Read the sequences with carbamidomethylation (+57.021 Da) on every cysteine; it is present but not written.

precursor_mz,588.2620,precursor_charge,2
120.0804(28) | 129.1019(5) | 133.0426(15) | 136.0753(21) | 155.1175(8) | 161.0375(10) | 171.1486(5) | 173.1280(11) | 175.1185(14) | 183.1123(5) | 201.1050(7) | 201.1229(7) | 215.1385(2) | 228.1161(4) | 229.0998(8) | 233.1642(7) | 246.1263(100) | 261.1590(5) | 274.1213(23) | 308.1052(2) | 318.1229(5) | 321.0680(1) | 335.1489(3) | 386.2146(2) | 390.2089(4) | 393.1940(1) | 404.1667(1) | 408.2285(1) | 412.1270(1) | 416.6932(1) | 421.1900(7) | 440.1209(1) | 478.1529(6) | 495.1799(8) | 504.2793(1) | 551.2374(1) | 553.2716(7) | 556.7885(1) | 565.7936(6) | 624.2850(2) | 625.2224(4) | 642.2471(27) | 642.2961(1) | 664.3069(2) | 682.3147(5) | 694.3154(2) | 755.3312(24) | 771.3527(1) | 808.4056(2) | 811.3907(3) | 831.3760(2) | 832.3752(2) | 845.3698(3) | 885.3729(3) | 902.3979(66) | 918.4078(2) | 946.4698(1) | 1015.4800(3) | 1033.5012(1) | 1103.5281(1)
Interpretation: CIFLFCCR
Estimated confidence: confident, 99%
Chemical formula: C51H78N14O12S3 | Monoisotopic mass: 1174.5086 Da | Mass error: +0.7 ppm | Explained intensity: 70% | Cleavages seen: 7 of 7 | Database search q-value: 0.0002 | Protein: Programmed cell death protein 2 (PDCD2, Q16342) | Measured neutral mass: 1174.509 Da
Fragment annotation: 120.0804 = immonium F, 133.0426 = a1, 175.1185 = y1, 233.1642 = internal IF-CO, 246.1263 = a2, 261.1590 = internal IF, 274.1213 = b2, 308.1052 = internal FC, 318.1229 = y2-NH3, 321.0680 = internal CC, 335.1489 = y2, 393.1940 = a3, 408.2285 = internal FLF, 421.1900 = b3, 478.1529 = y3-NH3, 495.1799 = y3, 625.2224 = y4-NH3, 642.2471 = y4, 755.3312 = y5, 885.3729 = y6-NH3, 902.3979 = y6, 1015.4800 = y7

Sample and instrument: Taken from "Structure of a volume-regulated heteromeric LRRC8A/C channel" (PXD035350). The study covers Homo sapiens and Mus musculus. The protease used was trypsin. The instrument in this experiment was Orbitrap Exploris 480.